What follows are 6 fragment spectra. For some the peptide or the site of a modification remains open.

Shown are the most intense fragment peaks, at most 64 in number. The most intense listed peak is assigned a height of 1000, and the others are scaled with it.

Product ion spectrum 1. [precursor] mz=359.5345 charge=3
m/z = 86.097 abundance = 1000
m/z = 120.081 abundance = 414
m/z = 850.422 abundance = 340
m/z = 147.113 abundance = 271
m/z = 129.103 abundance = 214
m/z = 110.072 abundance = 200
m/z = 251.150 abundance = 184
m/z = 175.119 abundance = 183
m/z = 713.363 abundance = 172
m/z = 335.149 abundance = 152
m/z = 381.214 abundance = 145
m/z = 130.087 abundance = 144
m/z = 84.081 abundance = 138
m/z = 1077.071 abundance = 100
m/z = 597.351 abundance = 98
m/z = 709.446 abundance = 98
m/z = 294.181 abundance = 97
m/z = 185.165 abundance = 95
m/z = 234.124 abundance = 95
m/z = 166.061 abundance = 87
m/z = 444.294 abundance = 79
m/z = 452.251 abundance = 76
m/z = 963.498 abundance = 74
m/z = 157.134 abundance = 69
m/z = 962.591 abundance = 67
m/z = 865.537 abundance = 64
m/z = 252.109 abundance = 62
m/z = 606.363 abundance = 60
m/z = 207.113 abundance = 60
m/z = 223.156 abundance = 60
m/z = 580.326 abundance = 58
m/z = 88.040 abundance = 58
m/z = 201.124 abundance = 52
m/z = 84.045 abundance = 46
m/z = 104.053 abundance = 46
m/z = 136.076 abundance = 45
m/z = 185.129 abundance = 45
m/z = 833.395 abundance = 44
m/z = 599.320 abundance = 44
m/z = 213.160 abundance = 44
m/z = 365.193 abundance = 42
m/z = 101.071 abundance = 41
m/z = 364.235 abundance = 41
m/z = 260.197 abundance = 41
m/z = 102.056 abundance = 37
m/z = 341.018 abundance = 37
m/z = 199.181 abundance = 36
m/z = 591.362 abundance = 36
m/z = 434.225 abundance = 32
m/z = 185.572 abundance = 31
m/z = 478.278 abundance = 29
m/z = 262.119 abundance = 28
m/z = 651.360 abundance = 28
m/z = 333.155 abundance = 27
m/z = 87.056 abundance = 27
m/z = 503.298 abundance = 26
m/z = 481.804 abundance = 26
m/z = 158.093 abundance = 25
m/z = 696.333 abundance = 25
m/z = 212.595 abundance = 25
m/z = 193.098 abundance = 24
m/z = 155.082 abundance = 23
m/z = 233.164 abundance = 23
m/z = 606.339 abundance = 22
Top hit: ILHNFASFK
Estimated probability: 99%
Matched intensity: 66% | Bonds covered: 8 of 8
Peak annotations:
mz,ion
86.10,immonium L/I
120.08,immonium F
850.42,y7
147.11,y1
129.10,y1-H2O
110.07,immonium H
251.15,int. LH
713.36,y6
381.21,y3
130.09,y1-NH3
84.08,immonium K-NH3
294.18,y2
234.12,int. NF-CO
452.25,y4
963.50,y8
252.11,int. HN
223.16,int. LH-CO
833.40,y7-NH3
599.32,y5
365.19,int. LHN
364.24,b3
199.18,a2
478.28,b4
262.12,int. NF
333.16,int. NFA
87.06,immonium N
696.33,y6-NH3

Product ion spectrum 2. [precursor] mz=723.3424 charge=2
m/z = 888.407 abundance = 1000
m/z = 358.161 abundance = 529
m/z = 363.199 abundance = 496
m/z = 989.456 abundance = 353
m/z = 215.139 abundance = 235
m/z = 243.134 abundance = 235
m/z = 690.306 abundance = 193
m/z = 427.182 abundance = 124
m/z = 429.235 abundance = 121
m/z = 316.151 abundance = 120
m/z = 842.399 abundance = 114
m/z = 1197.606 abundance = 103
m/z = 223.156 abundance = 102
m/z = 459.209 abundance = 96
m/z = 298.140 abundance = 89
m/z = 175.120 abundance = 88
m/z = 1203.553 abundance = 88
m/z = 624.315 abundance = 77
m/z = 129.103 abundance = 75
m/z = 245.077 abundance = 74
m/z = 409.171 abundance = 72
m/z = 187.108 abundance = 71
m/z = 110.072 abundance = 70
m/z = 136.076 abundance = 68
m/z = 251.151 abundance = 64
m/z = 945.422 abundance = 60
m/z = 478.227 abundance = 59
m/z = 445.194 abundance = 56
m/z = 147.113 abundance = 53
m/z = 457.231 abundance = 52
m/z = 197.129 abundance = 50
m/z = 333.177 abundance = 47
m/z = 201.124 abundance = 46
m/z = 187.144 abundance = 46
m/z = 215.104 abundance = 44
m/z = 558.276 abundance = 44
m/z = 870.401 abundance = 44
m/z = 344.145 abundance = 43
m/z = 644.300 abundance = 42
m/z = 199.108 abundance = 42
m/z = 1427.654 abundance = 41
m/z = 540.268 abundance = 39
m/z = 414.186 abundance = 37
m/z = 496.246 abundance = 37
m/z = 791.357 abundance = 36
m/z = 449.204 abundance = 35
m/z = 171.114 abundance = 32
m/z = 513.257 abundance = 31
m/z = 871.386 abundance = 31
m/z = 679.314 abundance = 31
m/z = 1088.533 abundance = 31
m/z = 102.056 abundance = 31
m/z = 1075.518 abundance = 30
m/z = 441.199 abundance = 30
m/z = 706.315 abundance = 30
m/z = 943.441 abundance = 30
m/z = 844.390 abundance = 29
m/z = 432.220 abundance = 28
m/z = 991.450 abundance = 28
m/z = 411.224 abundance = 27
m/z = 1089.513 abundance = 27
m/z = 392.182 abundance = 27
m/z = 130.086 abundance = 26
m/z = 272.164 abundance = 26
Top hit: IEDVTPTPS[Formyl]DSTR
Estimated probability: 85%
Not ruled out: other (confidence 15%)
Matched intensity: 70% | Bonds covered: 9 of 12
Peak annotations:
mz,ion
888.41,y8
358.16,b3
363.20,y3
989.46,y9
215.14,a2
243.13,b2
690.31,y6
429.24,a4
316.15,int. DVT
298.14,int. DVT-H2O
175.12,y1
1203.55,y11
245.08,int. ED
187.11,int. DV-CO
478.23,y4
445.19,int. EDVT
457.23,b4
201.12,int. VT
215.10,int. DV
558.28,b5
870.40,y8-H2O
344.15,int. EDV
199.11,int. TP
540.27,b5-H2O
791.36,y7
171.11,int. TP-CO
871.39,y8-NH3
1088.53,y10
102.06,immonium E

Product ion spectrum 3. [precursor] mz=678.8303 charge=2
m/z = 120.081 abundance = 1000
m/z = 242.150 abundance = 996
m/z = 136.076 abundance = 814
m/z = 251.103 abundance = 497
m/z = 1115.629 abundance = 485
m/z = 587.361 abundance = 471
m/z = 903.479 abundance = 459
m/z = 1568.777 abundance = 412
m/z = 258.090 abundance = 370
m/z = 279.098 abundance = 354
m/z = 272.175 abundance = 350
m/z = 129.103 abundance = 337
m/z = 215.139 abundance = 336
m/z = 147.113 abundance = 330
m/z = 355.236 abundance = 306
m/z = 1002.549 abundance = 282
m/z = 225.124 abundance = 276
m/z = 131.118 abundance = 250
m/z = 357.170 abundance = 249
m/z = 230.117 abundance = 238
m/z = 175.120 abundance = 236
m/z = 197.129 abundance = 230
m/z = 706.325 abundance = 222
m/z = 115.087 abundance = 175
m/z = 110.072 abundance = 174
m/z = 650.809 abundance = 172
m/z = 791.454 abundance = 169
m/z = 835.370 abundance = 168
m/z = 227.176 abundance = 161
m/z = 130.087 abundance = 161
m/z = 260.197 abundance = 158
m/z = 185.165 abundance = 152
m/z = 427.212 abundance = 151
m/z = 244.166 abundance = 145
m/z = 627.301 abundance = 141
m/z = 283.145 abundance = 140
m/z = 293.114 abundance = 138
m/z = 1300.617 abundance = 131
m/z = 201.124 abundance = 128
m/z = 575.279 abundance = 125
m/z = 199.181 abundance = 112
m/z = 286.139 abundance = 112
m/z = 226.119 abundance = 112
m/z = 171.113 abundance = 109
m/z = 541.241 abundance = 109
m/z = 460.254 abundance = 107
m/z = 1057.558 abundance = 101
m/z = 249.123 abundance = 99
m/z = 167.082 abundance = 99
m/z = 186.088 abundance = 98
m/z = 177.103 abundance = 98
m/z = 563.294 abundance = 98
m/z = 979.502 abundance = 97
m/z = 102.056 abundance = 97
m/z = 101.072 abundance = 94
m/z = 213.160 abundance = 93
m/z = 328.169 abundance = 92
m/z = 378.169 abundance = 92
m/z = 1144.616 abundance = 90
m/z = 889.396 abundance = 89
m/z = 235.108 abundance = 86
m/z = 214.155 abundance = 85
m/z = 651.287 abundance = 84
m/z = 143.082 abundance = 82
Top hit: DYVVN[Deamidated]NIDYLK
Estimated probability: 20%
Not ruled out: DYVVNN[Deamidated]IDYLK (confidence 15%); other (confidence 65%)
Localization is not certain.
Peak annotations for the leading candidate:
mz,ion
136.08,immonium Y
251.10,a2
279.10,b2
129.10,y1-H2O
147.11,y1
130.09,y1-NH3
260.20,y2
979.50,y8
378.17,b3

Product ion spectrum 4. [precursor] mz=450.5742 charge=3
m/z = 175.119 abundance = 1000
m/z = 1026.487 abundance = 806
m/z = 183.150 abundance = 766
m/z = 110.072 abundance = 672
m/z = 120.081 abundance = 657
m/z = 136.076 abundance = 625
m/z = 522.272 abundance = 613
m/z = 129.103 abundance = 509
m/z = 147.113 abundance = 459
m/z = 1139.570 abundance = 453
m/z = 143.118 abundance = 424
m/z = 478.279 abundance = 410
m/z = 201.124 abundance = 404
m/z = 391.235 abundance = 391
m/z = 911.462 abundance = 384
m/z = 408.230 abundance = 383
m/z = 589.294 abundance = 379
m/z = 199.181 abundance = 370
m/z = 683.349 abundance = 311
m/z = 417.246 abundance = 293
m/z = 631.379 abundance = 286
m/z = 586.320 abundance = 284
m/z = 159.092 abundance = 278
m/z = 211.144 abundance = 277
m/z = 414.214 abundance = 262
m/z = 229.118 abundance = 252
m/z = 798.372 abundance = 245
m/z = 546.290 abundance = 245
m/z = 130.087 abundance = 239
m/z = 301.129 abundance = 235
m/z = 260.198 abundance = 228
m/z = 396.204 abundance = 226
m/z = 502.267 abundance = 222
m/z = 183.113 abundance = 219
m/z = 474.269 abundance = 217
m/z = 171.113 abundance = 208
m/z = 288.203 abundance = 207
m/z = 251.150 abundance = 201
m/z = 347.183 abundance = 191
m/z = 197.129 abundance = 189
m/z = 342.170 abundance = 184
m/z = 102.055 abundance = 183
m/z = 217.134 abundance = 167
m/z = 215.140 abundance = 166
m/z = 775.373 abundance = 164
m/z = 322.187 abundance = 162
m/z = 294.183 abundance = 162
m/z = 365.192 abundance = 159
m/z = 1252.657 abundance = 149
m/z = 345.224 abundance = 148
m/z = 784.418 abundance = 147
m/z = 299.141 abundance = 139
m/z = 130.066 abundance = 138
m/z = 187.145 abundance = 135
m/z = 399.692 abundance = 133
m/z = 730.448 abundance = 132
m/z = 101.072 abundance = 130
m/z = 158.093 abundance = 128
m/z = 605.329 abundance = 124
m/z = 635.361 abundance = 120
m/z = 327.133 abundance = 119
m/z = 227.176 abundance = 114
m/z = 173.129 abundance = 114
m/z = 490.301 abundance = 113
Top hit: PLIDLDHELER
Estimated probability: 99%
Matched intensity: 33% | Bonds covered: 9 of 10
Peak annotations:
mz,ion
175.12,y1
1026.49,y8
183.15,a2
110.07,immonium H
1139.57,y9
911.46,y7
683.35,y5
417.25,y3
211.14,b2
798.37,y6
546.29,y4
102.06,immonium E
1252.66,y10
399.69,y6^2
158.09,y1-NH3

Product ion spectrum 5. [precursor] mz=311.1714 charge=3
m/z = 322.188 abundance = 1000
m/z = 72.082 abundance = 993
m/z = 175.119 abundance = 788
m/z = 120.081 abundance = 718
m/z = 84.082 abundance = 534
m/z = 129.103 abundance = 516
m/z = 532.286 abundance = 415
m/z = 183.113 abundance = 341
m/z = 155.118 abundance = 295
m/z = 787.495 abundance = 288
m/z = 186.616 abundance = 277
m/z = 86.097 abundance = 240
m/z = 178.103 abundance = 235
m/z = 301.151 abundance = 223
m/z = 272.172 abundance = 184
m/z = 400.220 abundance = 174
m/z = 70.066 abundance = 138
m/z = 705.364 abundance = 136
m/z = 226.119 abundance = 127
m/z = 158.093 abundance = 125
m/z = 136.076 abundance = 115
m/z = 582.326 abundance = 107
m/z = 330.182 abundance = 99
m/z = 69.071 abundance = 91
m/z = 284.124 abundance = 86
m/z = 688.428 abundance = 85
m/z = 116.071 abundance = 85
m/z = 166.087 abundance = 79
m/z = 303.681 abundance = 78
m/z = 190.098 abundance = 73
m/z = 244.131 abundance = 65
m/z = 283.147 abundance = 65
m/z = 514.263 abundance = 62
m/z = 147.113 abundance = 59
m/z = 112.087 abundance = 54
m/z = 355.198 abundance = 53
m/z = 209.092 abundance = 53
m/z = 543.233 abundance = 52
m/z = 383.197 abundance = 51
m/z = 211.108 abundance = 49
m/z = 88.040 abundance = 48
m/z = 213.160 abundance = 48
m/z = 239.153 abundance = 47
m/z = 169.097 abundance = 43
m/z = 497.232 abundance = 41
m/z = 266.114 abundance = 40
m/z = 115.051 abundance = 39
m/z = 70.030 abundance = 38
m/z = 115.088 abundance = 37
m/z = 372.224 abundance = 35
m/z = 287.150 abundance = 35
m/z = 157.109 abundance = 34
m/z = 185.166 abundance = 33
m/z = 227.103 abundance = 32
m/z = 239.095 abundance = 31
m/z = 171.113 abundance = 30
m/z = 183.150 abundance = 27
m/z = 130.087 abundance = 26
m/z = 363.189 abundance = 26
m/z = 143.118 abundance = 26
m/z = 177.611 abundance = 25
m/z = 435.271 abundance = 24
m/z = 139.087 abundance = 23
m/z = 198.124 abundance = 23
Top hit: KN[Ammonia-loss]GVDIFR
Estimated probability: 60%
Not ruled out: other (confidence 40%)
Peak annotations:
mz,ion
322.19,y2
72.08,immonium V
175.12,y1
120.08,immonium F
84.08,immonium K-NH3
532.29,y4-H2O
86.10,immonium L/I
226.12,b2
158.09,y1-NH3
112.09,immonium R-NH3
209.09,b2-NH3
88.04,immonium D
497.23,b5
266.11,b3-NH3
157.11,y1-H2O
435.27,y3
198.12,a2

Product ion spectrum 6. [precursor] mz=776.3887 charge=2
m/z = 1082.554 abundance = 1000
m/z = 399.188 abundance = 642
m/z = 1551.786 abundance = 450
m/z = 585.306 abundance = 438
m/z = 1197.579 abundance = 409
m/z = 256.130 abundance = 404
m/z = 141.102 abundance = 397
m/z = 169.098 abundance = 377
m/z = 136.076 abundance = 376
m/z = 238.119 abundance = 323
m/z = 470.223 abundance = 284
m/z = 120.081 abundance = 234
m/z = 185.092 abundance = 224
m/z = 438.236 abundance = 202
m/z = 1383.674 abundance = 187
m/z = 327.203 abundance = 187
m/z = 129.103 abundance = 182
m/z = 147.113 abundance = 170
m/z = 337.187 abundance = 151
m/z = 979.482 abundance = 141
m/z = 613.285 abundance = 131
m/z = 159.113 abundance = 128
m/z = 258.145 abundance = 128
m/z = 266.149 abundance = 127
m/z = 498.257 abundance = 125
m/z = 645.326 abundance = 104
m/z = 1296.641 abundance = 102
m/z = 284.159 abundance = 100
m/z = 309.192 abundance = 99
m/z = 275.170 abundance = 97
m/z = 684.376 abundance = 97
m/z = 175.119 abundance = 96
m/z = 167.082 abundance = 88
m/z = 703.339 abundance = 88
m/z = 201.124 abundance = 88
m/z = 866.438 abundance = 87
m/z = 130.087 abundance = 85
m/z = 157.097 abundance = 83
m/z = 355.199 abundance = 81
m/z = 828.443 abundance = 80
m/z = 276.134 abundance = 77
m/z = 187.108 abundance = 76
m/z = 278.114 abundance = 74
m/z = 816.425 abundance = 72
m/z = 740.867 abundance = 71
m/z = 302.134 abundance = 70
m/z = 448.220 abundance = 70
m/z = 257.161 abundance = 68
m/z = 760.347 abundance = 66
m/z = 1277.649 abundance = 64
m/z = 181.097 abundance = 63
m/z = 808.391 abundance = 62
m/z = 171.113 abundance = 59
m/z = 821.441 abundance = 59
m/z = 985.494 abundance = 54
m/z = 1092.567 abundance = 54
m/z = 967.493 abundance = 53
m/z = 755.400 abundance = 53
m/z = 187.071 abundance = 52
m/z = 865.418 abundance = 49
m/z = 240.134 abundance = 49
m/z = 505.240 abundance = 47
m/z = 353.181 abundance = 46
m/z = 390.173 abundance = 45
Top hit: APSVDPTT[Formyl]AVFYQK
Estimated probability: 60%
Not ruled out: APSVDPT[Formyl]TAVFYQK (confidence 30%)
Localization is not certain.
Peak annotations for the leading candidate:
mz,ion
1082.55,y9
399.19,int. PSVD
585.31,y4
1197.58,y10
256.13,b3
141.10,a2
169.10,b2
136.08,immonium Y
238.12,b3-H2O
470.22,b5
120.08,immonium F
185.09,int. PS
438.24,y3
1383.67,y12
327.20,a4
129.10,y1-H2O
147.11,y1
337.19,b4-H2O
159.11,int. SV-CO
258.15,y2-NH3
266.15,int. PSV-H2O
498.26,int. PTT[Formyl]AV
645.33,int. PTT[Formyl]AVF
1296.64,y11
284.16,int. PSV
275.17,y2
684.38,y5
167.08,int. PS-H2O
866.44,y7-H2O
130.09,y1-NH3
157.10,int. PS-CO
355.20,b4
187.11,int. SV
740.87,y13^2
302.13,int. SVD
257.16,y2-H2O
171.11,int. AV
985.49,y8
967.49,y8-H2O
755.40,y6

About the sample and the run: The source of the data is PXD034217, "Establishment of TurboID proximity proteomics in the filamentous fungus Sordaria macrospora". The sample was taken from Sordaria macrospora. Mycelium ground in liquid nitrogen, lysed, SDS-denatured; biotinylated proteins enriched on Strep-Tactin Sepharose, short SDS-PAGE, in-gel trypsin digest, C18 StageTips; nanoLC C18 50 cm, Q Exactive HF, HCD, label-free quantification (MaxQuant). Proteins were proteolysed with trypsin. Acquisition was done on Q Exactive HF. Peaks come from MaxQuant's processed lists, in which most multiply charged fragments are given as 1+.